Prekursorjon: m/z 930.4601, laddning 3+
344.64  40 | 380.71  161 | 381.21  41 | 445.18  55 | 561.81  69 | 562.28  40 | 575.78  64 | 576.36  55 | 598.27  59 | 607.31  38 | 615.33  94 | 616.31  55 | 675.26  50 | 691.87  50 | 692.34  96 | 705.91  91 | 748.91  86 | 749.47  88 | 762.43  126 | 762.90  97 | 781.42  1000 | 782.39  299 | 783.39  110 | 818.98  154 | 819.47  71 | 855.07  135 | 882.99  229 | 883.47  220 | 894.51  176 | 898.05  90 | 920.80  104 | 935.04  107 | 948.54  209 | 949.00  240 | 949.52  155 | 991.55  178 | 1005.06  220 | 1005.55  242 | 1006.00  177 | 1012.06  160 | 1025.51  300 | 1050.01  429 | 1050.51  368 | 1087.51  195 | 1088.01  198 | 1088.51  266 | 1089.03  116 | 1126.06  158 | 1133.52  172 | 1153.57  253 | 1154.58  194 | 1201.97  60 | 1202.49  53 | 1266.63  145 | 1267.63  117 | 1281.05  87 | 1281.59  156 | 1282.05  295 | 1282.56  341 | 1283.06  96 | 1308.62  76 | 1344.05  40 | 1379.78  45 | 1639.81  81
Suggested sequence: FANRRDENFPYLLQMIPGSFMSR
Assignment confidence: 99%
Runners-up: none
Mods: none
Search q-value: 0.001
Protein: Phosphoribulokinase (BAE27_08340, A0A1E7YM60)
Location: 234-256
Neutral mass: 2788.358 Da
Order not fixed by the main ion series: F1-D6, N8-F9, P10-Y11, P17-S19, F20-S22
Peaks accounted for: y7 781.42 | y9 1025.51 | y7+i 782.39 | y10 1153.57 | b14(2+) 882.99 | b16(2+) 1005.06 | b15(2+) 948.54 | y10+i 1154.58 | y8 894.51 | b9-NH3 1133.52 | b6(2+) 380.71 | b19(2+) 1126.06 | b13(2+) 818.98 | y11 1266.63 | b12(2+) 762.43 | y11+i 1267.63 | b11(2+) 705.91 | y14 1639.81 | b22(2+) 1308.62 | b9(2+) 575.78 | b7(2+) 445.18 | y12 1379.78

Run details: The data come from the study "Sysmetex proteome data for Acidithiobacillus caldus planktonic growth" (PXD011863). The specimen is from Acidithiobacillus caldus. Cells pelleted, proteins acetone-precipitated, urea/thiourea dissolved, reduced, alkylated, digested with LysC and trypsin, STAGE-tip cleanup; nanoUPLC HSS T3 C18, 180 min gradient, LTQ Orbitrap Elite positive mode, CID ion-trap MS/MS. Sample details: material: planktonic cells. Cleavage enzyme: trypsin. The experiment used LTQ Orbitrap Elite as its mass spectrometer. Fragment masses are of low resolution, good to about 0.5 m/z.